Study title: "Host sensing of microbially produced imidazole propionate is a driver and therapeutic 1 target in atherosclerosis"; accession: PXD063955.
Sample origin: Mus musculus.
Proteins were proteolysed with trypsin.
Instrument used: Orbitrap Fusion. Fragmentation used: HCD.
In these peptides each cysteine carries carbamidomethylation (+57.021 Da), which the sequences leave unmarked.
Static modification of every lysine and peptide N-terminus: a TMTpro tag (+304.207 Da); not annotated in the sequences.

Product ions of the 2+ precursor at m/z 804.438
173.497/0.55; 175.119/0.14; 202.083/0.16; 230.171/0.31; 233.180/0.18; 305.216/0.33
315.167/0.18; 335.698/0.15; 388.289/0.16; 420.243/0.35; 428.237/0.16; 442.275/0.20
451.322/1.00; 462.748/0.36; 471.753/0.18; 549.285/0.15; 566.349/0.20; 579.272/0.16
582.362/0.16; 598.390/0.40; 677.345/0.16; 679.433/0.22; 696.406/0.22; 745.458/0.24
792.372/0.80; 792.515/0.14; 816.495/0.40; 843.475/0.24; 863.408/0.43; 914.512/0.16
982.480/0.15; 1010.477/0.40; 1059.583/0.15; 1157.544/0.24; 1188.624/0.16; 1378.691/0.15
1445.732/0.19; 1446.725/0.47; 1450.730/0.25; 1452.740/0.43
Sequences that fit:
#1 DEGAN[Deamidated]AFFK - 0.90
PTMs: deamidation on N5
Formula: C61[13C]14H112N12[15N]4O22
Share of listed intensity explained: 48%
Neutral mass: 1606.861 Da
Stretches of unproven order: G3-A4
Identified fragments:
451.322 y1
598.390 y2
745.458 y3
816.495 y4
1059.583 y7
1188.624 y8
420.243 b1
549.285 b2
677.345 b4
792.372 b5
863.408 b6
1010.477 b7
1157.544 b8
982.480 a7
305.216 intact tag